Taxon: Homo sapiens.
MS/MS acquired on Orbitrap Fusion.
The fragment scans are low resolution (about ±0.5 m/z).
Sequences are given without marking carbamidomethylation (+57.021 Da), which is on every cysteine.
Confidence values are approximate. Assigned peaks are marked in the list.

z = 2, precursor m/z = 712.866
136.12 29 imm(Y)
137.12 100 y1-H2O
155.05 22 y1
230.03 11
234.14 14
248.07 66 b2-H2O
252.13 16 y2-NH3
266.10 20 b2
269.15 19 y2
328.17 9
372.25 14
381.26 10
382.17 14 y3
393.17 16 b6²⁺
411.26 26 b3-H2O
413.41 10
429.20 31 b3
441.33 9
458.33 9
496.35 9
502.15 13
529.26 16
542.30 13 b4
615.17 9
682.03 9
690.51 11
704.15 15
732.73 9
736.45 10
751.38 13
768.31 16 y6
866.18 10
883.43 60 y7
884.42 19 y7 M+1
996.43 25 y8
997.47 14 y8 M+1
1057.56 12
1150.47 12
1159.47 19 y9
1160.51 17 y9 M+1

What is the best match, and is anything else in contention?
* EK(+8)YIDQEELNK(+8) | confident, 99%

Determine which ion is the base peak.
m/z 137.12 is assigned as y1-H2O, that is, the last residue (K), charge 1+ after loss of water.

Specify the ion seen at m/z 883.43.
The signal at m/z 883.43 corresponds to y7, namely the last 7 residues (DQEELNK), charge 1+.